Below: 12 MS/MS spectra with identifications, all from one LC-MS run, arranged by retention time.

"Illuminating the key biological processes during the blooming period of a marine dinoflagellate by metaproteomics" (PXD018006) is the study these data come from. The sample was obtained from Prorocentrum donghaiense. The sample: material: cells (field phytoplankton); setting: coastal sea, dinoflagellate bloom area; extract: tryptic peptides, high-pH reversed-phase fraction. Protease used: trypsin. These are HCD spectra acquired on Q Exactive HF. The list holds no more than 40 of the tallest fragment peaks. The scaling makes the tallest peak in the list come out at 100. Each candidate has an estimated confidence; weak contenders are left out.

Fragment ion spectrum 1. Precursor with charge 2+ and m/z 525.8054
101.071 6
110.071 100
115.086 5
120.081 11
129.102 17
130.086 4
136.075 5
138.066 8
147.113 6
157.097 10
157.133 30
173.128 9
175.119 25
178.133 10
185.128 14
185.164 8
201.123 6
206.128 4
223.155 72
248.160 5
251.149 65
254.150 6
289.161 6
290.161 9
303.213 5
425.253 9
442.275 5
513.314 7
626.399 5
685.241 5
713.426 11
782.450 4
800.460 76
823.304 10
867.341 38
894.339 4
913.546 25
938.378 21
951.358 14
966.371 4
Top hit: HLSSIAPAVR
Chance of being right: 99%
Other contenders: none
Modified residues: none | Elemental formula: C46H79N15O13 | Protein match: DEAD box protein 1 (PCOR1329_LOCUS17043, A0ABN9R976) | Neutral mass: 1049.596 Da | Order not shown by the fragments: P7-V9
Marked peaks:
ion	m/z
immonium H	110.071
internal IA-CO	157.133
internal LS-CO	173.128
y1	175.119
internal IA	185.128
internal LS	201.123
a2	223.155
b2	251.149
y4-NH3	425.253
y4	442.275
y5	513.314
y6	626.399
y7	713.426
y8-H2O	782.450
y8	800.460
y9	913.546

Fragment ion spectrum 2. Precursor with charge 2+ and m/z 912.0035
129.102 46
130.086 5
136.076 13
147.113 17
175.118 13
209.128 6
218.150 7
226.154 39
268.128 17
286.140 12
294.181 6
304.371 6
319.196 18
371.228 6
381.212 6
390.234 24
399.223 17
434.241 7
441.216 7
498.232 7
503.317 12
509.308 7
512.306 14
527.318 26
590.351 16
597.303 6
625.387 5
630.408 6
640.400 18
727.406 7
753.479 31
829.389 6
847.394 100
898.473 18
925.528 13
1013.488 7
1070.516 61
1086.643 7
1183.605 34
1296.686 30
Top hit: KPSTILIGDGNHSLATAK
Chance of being right: 99%
Other contenders: none
Modified residues: none | Elemental formula: C79H135N23O26 | Neutral mass: 1821.992 Da | Order not shown by the fragments: K1-P2, S3-I5, G8-D9, G10-N11
Marked peaks:
ion	m/z
y1-H2O	129.102
y1-NH3	130.086
y1	147.113
b2-NH3	209.128
y2	218.150
b2	226.154
internal PST-H2O	268.128
internal PST	286.140
y3	319.196
y4	390.234
internal PSTI	399.223
y5	503.317
b5-H2O	509.308
internal PSTIL	512.306
b5	527.318
y6	590.351
internal PSTILI	625.387
b6	640.400
y7	727.406
b7	753.479
y9	898.473
b9	925.528
y11	1070.516
y12	1183.605
y13	1296.686

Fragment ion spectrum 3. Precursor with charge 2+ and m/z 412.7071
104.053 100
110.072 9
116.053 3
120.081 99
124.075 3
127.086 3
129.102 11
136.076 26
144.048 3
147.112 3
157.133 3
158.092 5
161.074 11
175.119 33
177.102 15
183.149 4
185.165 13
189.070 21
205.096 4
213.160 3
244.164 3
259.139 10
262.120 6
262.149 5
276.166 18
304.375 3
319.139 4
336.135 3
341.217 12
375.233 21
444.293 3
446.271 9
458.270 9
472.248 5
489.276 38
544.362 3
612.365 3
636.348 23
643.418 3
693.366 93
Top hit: MGFNVTR
Chance of being right: 99%
Other contenders: none
Modified residues: none | Elemental formula: C35H57N11O10S | Protein match: ER membrane protein complex subunit 6 (PCOR1329_LOCUS49570, A0ABN9ULC4) | Neutral mass: 823.400 Da | Order not shown by the fragments: none
Marked peaks:
ion	m/z
immonium M	104.053
immonium F	120.081
y1-NH3	158.092
a2	161.074
y1	175.119
internal GF-CO	177.102
b2	189.070
internal GF	205.096
y2-NH3	259.139
internal FN	262.120
y2	276.166
internal GFN	319.139
b3	336.135
y3	375.233
y4-NH3	472.248
y4	489.276
y5	636.348
y6	693.366

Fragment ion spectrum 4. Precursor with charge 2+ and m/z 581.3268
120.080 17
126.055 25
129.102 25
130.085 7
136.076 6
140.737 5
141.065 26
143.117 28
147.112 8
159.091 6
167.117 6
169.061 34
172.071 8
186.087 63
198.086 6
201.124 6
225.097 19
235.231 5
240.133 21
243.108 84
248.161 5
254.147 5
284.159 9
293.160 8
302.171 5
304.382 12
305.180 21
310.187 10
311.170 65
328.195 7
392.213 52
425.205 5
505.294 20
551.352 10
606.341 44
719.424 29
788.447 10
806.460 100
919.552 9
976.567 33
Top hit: ANGLSLTISGTK
Chance of being right: 99%
Other contenders: none
Modified residues: none | Elemental formula: C49H88N14O18 | Protein match: Uncharacterized protein (PCOR1329_LOCUS39693, A0ABN9TLI3) | Neutral mass: 1160.639 Da | Order not shown by the fragments: A1-N2
Marked peaks:
ion	m/z
y1-H2O	129.102
y1-NH3	130.085
y1	147.112
b2-NH3	169.061
internal NG	172.071
b2	186.087
internal LS	201.124
b3-H2O	225.097
b3	243.108
y2	248.161
internal SLT-H2O	284.159
internal SLT	302.171
y3	305.180
y4	392.213
y5	505.294
y6	606.341
y7	719.424
y8-H2O	788.447
y8	806.460
y9	919.552
y10	976.567

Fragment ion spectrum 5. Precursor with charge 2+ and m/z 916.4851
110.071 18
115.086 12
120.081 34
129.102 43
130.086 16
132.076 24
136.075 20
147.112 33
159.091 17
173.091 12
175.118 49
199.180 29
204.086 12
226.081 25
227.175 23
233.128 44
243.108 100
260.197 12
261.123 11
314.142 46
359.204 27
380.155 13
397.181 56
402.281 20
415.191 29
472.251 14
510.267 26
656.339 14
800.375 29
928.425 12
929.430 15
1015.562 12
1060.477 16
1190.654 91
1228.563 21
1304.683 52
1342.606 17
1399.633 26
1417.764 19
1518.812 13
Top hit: NQATINPSQTLFDVKR
Chance of being right: 90%
Other contenders: none
Modified residues: none | Elemental formula: C79H130N24O26 | Neutral mass: 1830.956 Da | Order not shown by the fragments: N1-Q2, P7-D13, V14-K15
Marked peaks:
ion	m/z
immonium F	120.081
internal AT	173.091
y1	175.118
b2-NH3	226.081
b2	243.108
b3	314.142
b4-H2O	397.181
y3	402.281
b4	415.191
b5-H2O	510.267
y10	1190.654
y11	1304.683
y12	1417.764
y13	1518.812

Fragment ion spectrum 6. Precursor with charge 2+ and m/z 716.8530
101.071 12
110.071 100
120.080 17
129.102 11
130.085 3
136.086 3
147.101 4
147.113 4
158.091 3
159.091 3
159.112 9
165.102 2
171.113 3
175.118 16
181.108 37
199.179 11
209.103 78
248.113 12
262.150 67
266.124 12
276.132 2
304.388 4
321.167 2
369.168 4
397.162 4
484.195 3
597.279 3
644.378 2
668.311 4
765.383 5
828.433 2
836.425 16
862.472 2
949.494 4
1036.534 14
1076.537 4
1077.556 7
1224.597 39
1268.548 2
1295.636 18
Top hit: HAGMSIAGFLADSR
Chance of being right: 99%
Other contenders: none
Modified residues: none | Elemental formula: C61H97N19O19S | Protein match: Proteasome subunit alpha type (PCOR1329_LOCUS64048, A0ABN9W500) | Neutral mass: 1431.691 Da | Order not shown by the fragments: G8-D12
Marked peaks:
ion	m/z
immonium H	110.071
immonium F	120.080
y1-NH3	158.091
y1	175.118
a2	181.108
b2	209.103
b3-H2O	248.113
y2	262.150
b3	266.124
internal AGF	276.132
a4	369.168
b4	397.162
b5	484.195
b6	597.279
b7	668.311
y7	765.383
y8	836.425
y10	1036.534
y12	1224.597
y13	1295.636

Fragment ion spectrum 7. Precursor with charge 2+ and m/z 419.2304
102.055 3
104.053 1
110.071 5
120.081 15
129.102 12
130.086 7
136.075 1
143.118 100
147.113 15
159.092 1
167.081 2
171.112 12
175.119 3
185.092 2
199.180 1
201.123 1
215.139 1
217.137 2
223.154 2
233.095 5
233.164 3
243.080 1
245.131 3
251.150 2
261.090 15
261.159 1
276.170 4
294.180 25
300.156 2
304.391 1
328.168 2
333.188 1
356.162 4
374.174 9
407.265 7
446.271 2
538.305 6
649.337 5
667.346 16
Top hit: GIEMLFK
Chance of being right: 95%
Other contenders: none
Modified residues: none | Elemental formula: C39H64N8O10S | Neutral mass: 836.446 Da | Order not shown by the fragments: G1-I2
Marked peaks:
ion	m/z
immonium E	102.055
immonium M	104.053
immonium F	120.081
y1-H2O	129.102
y1-NH3	130.086
a2	143.118
y1	147.113
b2	171.112
internal ML-CO	217.137
internal EM-CO	233.095
internal LF-CO	233.164
internal EM-H2O	243.080
internal ML	245.131
internal EM	261.090
internal LF	261.159
y2-H2O	276.170
y2	294.180
b3	300.156
internal IEM-H2O	356.162
internal IEM	374.174
y3	407.265
y4	538.305
y5-H2O	649.337
y5	667.346

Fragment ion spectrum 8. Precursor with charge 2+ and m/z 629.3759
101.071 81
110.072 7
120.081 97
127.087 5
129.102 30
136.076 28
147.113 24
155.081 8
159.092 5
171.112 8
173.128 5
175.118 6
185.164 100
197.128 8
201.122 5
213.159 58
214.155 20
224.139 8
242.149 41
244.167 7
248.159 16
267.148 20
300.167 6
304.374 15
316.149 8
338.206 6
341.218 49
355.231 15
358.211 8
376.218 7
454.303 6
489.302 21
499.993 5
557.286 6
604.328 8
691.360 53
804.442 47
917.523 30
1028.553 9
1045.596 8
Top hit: VLQLISDLQTK
Chance of being right: 99%
Other contenders: none
Modified residues: none | Elemental formula: C56H100N14O18 | Protein match: Uncharacterized protein (PCOR1329_LOCUS30083, A0ABN9SJD3) | Neutral mass: 1256.737 Da | Order not shown by the fragments: V1-L2
Marked peaks:
ion	m/z
immonium Q	101.071
y1-H2O	129.102
y1	147.113
internal IS-CO	173.128
a2	185.164
internal IS	201.122
b2	213.159
internal LQ-CO	214.155
internal LQ	242.149
y2	248.159
internal ISD	316.149
b3	341.218
internal LQL	355.231
y3-H2O	358.211
y3	376.218
b4	454.303
y4	489.302
y5	604.328
y6	691.360
y7	804.442
y8	917.523
y9-NH3	1028.553
y9	1045.596

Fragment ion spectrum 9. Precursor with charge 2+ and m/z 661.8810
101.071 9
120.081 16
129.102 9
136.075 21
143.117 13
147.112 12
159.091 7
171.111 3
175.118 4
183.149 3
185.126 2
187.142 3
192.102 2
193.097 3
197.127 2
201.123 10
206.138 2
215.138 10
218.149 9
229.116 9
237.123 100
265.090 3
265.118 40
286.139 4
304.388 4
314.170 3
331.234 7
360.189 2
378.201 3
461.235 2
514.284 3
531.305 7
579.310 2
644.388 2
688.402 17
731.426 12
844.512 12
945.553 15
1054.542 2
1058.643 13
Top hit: TYLTLSLAEIAK
Chance of being right: 99%
Other contenders: none
Modified residues: none | Elemental formula: C61H103N13O19 | Protein match: COP9 signalosome complex subunit 3 (PCOR1329_LOCUS30749, A0ABN9SM58) | Neutral mass: 1321.747 Da | Order not shown by the fragments: T1-Y2, S6-E9
Marked peaks:
ion	m/z
y1-H2O	129.102
immonium Y	136.075
y1	147.112
internal LA	185.126
internal LT-CO	187.142
internal LT-H2O	197.127
y2-NH3	201.123
internal LT	215.138
y2	218.149
a2	237.123
b2	265.118
internal LAE	314.170
y3	331.234
b3-H2O	360.189
b3	378.201
b4-H2O	461.235
y5-NH3	514.284
y7	731.426
y8	844.512
y9	945.553
y10	1058.643

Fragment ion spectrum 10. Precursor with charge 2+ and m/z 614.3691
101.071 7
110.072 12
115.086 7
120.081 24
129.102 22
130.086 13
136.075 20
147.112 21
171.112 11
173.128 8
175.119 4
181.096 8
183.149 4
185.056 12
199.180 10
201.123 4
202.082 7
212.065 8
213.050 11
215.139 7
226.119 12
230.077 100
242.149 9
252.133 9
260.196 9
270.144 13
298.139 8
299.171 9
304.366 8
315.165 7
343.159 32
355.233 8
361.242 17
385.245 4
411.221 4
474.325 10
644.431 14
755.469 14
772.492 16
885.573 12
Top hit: DNLLQGIITLK
Chance of being right: 99%
Other contenders: none
Modified residues: none | Elemental formula: C55H98N14O17 | Protein match: Chloride channel protein (PCOR1329_LOCUS16186, A0ABN9R1J1) | Neutral mass: 1226.724 Da | Order not shown by the fragments: D1-N2, G6-I7
Marked peaks:
ion	m/z
immonium Q	101.071
y1-H2O	129.102
y1-NH3	130.086
y1	147.112
internal GI	171.112
a2	202.082
b2-H2O	212.065
b2-NH3	213.050
internal IT	215.139
b2	230.077
internal LQ	242.149
y2	260.196
internal LQG	299.171
a3	315.165
b3	343.159
internal LLQ	355.233
y3	361.242
internal GIIT	385.245
y4	474.325
y6	644.431
y7-NH3	755.469
y7	772.492
y8	885.573

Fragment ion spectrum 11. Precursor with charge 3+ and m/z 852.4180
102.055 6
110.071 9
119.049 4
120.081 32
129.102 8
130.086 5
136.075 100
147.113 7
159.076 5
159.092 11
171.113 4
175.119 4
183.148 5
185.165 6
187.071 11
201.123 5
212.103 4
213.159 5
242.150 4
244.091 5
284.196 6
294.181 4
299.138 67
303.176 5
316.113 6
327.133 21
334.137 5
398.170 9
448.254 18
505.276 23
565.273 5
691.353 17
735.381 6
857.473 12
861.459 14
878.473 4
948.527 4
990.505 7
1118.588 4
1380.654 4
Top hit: YYAAGEVHGLIEDFEGIWGPGFK
Chance of being right: 90%
Other contenders: none
Modified residues: none | Elemental formula: C122H167N27O34 | Protein match: sulfate adenylyltransferase (PCOR1329_LOCUS81251, A0ABN9Y181) | Neutral mass: 2554.232 Da | Order not shown by the fragments: A4-F14, G16-I17, P20-G21
Marked peaks:
ion	m/z
immonium E	102.055
immonium H	110.071
immonium F	120.081
y1-H2O	129.102
y1-NH3	130.086
immonium Y	136.075
y1	147.113
internal GE-CO	159.076
immonium W	159.092
internal GL	171.113
internal GE	187.071
internal GPG	212.103
internal GLI	284.196
y2	294.181
a2	299.138
b2	327.133
internal FEG	334.137
b3	398.170
y4	448.254
y5	505.276
y6	691.353
y8	861.459
y9	990.505

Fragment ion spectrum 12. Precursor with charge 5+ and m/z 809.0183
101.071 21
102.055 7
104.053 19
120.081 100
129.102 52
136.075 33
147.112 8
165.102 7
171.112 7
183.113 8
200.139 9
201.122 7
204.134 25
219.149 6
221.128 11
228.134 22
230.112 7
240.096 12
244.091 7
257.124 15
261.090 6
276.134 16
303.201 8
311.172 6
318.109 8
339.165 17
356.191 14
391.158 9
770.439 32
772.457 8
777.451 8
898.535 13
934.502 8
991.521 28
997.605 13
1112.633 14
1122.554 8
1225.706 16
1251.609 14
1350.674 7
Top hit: LGVKPFEYGMEVQQVFQDGSTFSAAVLDVKPEQLVGK
Chance of being right: 90%
Other contenders: none
Modified residues: none | Elemental formula: C184H286N44O56S | Neutral mass: 4040.055 Da | Order not shown by the fragments: L1-G2, V3-Y8, Q13-F22, S23-V26, P31-L34
Marked peaks:
ion	m/z
immonium Q	101.071
immonium E	102.055
immonium M	104.053
immonium F	120.081
y1-H2O	129.102
immonium Y	136.075
y1	147.112
b2	171.112
internal VQ-CO	200.139
y2	204.134
internal VQ	228.134
internal SAA	230.112
internal QD	244.091
internal QQ	257.124
internal ME	261.090
internal FQ	276.134
y3	303.201
internal GME	318.109
internal VQQ	356.191
internal FQD	391.158
y7	770.439
y15++	777.451
y8	898.535
b8	934.502
b9	991.521
y9	997.605
y10	1112.633
b10	1122.554
y11	1225.706
b11	1251.609
b12	1350.674